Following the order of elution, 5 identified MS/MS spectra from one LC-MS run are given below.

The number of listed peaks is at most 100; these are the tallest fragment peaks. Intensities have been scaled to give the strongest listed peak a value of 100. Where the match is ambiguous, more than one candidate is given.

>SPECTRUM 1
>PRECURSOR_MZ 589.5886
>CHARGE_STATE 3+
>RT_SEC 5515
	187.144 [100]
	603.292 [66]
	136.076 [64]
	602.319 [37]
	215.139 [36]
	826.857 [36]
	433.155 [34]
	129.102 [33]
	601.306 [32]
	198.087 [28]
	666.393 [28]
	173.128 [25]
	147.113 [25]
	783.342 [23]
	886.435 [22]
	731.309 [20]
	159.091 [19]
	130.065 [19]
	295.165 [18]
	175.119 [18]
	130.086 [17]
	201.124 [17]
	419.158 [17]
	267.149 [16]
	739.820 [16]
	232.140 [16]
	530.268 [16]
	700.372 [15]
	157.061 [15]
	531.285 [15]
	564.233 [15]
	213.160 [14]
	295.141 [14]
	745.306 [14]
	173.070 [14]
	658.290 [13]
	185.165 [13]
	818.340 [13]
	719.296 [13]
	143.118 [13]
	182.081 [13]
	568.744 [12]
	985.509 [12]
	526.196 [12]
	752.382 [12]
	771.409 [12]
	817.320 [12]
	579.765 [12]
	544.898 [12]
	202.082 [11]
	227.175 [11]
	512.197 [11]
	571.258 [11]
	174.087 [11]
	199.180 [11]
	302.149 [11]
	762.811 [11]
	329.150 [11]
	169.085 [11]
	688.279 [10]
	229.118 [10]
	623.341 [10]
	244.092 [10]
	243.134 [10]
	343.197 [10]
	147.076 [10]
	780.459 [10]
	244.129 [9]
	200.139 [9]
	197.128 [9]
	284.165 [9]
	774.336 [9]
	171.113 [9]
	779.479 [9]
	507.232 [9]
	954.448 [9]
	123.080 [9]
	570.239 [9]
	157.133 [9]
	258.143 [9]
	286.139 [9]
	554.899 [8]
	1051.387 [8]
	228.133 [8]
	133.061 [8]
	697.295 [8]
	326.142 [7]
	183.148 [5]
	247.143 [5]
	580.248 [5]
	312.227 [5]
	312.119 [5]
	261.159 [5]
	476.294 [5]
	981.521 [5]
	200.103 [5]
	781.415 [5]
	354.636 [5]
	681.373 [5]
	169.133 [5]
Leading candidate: NSSYFVEWIPNNMK and a calcium ion in place of two protons (+37.947 Da), position not fixed by the fragments
Certainty: 90%
Fragment ions: 147.113 is y1 +K | 603.292 is y5 | 302.149 is y5^2 | 658.290 is y10^2 | 739.820 is y11^2 +Y | 783.342 is y12^2 +S | 826.857 is y13^2 +S | 202.082 is b2 +NS | 1051.387 is b8 | 129.102 is y1-H2O | 130.086 is y1-NH3 | 731.309 is y11-NH3^2 | 774.336 is y12-H2O^2 | 818.340 is y13-NH3^2 | 174.087 is a2 | 136.076 is immonium Y | 159.091 is immonium W

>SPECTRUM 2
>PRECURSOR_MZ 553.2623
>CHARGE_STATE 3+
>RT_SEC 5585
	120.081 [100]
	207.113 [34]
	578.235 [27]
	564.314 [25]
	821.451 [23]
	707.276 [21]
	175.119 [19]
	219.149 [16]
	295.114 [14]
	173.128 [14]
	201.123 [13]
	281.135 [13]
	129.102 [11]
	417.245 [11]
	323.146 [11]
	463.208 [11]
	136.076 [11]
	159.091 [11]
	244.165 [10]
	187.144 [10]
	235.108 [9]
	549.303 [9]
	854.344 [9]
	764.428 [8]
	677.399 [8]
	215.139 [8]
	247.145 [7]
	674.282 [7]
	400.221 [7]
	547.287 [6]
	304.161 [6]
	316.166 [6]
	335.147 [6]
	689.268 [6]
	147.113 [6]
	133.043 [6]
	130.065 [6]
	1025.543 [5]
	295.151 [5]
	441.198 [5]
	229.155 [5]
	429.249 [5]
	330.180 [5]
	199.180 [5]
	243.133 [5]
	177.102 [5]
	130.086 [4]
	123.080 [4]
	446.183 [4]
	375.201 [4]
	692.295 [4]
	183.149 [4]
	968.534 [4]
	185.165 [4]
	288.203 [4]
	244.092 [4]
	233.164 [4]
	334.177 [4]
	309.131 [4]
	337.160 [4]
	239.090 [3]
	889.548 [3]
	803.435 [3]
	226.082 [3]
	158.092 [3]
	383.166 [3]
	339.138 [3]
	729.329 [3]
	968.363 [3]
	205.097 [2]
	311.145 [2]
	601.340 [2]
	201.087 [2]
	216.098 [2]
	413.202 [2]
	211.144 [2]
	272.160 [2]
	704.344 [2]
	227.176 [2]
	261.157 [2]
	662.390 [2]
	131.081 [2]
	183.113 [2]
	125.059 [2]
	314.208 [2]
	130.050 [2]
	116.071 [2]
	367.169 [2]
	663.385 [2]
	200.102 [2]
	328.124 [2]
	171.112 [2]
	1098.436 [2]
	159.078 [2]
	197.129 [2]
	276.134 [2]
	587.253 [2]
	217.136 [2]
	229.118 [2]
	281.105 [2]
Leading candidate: VFSLLENFEDQC[Carbamidomethyl]R as its M+1 isotope
Certainty: 99%
Molecular formula: C72H109N19O24S
Fragment ions: 175.119 is y1 +R | 335.147 is y2 +C[Carbamidomethyl] | 463.208 is y3 +Q | 578.235 is y4 +D | 707.276 is y5 +E | 854.344 is y6 +F | 247.145 is b2 +VF | 334.177 is b3 +S | 803.435 is b7 | 158.092 is y1-NH3 | 446.183 is y3-NH3 | 281.105 is y4-NH3^2 | 689.268 is y5-H2O | 316.166 is b3-H2O | 429.249 is b4-H2O | 219.149 is a2 | 314.208 is int SLL | 120.081 is immonium F | 133.043 is immonium C(cam)

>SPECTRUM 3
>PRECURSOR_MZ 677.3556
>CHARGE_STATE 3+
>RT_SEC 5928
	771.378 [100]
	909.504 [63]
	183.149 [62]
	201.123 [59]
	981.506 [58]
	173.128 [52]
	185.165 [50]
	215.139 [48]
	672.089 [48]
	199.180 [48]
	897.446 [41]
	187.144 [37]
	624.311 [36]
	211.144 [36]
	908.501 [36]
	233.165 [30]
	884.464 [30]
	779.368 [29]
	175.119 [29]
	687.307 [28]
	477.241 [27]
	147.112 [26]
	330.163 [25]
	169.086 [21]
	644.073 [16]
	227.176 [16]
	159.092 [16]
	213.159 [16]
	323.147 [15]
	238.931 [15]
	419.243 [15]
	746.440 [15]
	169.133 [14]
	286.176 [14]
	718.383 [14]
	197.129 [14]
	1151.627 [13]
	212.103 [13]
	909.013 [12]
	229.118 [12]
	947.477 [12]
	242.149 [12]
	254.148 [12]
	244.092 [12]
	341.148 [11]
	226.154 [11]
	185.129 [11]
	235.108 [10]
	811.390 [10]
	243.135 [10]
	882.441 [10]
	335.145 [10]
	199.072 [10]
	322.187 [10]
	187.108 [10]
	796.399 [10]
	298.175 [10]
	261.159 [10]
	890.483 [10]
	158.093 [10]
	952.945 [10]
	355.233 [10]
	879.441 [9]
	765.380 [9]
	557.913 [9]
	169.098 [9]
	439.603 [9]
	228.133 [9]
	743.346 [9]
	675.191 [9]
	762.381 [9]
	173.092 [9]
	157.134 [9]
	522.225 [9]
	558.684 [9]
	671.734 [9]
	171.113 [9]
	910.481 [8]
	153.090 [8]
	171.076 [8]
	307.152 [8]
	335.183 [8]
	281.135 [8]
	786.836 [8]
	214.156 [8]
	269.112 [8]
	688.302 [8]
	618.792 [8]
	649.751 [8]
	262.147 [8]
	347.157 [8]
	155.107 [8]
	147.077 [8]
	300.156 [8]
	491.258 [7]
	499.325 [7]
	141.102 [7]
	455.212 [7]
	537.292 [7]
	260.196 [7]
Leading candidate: IIQEYALDTPIFFNTSR as its M+2 isotope
Certainty: 99%
Molecular formula: C94H142N22O28
Fragment ions: 175.119 is y1 +R | 262.147 is y2 +S | 477.241 is y4 +NT | 624.311 is y5 +F | 771.378 is y6 +F | 884.464 is y7 +I | 981.506 is y8 +P | 491.258 is y8^2 | 227.176 is b2 +II | 355.233 is b3 +Q | 718.383 is b6 +EYA | 158.093 is y1-NH3 | 199.180 is a2 | 300.156 is int ALD | 330.163 is int LDT

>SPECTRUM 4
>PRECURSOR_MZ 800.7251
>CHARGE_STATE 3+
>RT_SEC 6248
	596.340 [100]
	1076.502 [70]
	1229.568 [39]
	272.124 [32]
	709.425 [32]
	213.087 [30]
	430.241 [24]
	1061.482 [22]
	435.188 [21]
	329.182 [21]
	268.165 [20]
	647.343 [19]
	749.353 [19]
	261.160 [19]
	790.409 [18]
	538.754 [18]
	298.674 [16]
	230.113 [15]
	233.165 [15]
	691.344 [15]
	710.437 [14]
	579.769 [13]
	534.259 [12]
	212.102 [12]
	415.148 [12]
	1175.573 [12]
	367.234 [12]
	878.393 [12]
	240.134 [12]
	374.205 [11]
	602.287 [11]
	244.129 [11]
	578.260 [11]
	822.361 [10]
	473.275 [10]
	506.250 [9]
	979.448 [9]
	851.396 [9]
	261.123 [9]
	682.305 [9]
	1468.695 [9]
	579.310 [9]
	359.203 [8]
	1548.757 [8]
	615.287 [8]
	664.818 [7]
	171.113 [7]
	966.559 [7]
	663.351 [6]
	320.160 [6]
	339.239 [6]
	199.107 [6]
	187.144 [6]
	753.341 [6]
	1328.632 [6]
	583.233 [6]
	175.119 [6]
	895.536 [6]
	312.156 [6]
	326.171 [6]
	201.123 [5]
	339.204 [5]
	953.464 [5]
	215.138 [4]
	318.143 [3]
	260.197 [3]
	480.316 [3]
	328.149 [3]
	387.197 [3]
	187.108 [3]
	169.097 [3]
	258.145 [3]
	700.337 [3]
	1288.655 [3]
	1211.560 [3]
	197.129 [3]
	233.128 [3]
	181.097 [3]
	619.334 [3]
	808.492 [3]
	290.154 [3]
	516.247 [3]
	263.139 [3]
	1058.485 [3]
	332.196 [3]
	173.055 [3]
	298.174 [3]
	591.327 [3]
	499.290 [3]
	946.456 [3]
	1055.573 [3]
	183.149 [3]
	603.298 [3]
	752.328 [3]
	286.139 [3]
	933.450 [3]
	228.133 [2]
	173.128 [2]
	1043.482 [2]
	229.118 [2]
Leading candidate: DGVYVPGYPYIVPTEFGDAPSR as its M+1 isotope
Certainty: 99%
Molecular formula: C112H159N25O34
Fragment ions: 175.119 is y1 +R | 359.203 is y3 +PS | 430.241 is y4 +A | 602.287 is y6 +GD | 749.353 is y7 +F | 878.393 is y8 +E | 979.448 is y9 +T | 1076.502 is y10 +P | 538.754 is y10^2 | 1175.573 is y11 +V | 1288.655 is y12 +I | 1548.757 is y14 +PY | 933.450 is y17^2 +PGY | 173.055 is b2 +DG | 272.124 is b3 +V | 435.188 is b4 +Y | 534.259 is b5 +V | 851.396 is b8 +PGY | 1058.485 is y10-H2O | 579.769 is y11-NH3^2 | 516.247 is b5-H2O | 244.129 is a3 | 298.174 is int VPT | 318.143 is int PGY | 320.160 is int GVY | 328.149 is int PTE | 374.205 is int PYI | 473.275 is int PYIV | 578.260 is int PGYPY | 691.344 is int PGYPYI

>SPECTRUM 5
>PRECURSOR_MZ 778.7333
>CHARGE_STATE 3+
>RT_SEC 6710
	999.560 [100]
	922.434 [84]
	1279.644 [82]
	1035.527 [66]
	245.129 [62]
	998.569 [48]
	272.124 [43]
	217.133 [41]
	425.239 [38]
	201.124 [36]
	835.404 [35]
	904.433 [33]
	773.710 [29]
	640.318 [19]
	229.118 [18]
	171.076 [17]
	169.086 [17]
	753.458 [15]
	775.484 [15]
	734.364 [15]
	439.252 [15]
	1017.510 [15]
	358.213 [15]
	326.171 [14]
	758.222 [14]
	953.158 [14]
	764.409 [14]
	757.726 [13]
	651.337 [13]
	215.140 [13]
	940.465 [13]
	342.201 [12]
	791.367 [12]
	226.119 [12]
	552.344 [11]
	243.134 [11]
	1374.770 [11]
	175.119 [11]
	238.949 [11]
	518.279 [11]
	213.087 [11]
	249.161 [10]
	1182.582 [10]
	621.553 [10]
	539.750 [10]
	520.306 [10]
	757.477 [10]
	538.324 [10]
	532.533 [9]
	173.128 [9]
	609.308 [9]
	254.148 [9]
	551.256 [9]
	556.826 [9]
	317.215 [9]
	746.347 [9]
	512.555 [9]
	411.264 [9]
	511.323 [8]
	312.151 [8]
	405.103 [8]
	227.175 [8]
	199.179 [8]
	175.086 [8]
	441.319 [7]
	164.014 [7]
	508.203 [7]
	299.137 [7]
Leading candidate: STTPDPDLLLPFISTTDIEEK as its M+2 isotope
Certainty: 90%
Molecular formula: C104H166N22O38
Fragment ions: 518.279 is y4 | 734.364 is y6 +TD | 835.404 is y7 +T | 922.434 is y8 +S | 1035.527 is y9 +I | 1182.582 is y10 +F | 1279.644 is y11 +P | 640.318 is y11^2 | 940.465 is b9 | 904.433 is y8-H2O | 1017.510 is y9-H2O | 171.076 is b2-H2O | 272.124 is b3-H2O | 326.171 is int PDL | 342.201 is int DLL | 358.213 is int LPF | 439.252 is int PDLL | 651.337 is int PDPDLL

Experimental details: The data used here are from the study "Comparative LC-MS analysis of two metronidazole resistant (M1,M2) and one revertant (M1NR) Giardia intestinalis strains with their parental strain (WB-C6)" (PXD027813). The sample material stems from Giardia lamblia ATCC 50803. Proteomic comparison of two UV-mutagenesis-derived, in vitro selected metronidazole-resistant Giardia intestinalis lines (M1, M2) and a spontaneous sensitive revertant (M1NR) with their parental line WB-C6, to find changes underlying metronidazole resistance. Four replicates per line were grown without metronidazole; M1 was also grown with 20 µM metronidazole. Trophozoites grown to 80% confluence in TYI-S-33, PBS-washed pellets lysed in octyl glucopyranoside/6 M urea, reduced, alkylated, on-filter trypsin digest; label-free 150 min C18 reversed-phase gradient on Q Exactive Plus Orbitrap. Proteins were proteolysed with trypsin. Data were collected with HCD fragmentation on Q Exactive Plus.